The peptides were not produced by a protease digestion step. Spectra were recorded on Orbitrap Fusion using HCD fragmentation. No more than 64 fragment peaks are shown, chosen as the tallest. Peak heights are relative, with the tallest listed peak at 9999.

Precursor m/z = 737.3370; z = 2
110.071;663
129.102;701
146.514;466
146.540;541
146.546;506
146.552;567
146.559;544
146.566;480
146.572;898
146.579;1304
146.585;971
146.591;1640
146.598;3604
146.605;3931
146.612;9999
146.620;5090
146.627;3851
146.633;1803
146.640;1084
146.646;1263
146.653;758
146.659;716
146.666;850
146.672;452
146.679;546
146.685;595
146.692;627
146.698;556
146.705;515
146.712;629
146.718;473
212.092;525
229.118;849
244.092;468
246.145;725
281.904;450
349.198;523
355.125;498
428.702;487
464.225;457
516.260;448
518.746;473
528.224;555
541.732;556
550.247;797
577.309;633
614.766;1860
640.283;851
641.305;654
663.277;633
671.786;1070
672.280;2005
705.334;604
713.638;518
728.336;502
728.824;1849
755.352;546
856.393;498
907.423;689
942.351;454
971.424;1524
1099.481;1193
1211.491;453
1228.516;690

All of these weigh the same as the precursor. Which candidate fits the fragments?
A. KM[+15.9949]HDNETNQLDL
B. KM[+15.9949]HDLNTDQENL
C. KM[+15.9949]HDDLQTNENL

B

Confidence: almost certain, 99%
Peak annotations: 110.071: imm H; 229.118: y2-NH3; 246.145: y2; 349.198: b3-CH4SO; 428.702: b7++; 464.225: b4-CH4SO; 528.224: b4; 541.732: b9-NH3++; 550.247: b9++; 577.309: b5-CH4SO; 614.766: b10++; 641.305: b5; 663.277: b11-NH3++; 671.786: b11++; 705.334: precursor-CH4SO++; 728.336: precursor-H2O++; 728.824: precursor-NH3++; 755.352: b6; 856.393: b7; 907.423: b8-CH4SO; 971.424: b8; 1099.481: b9; 1211.491: b10-NH3; 1228.516: b10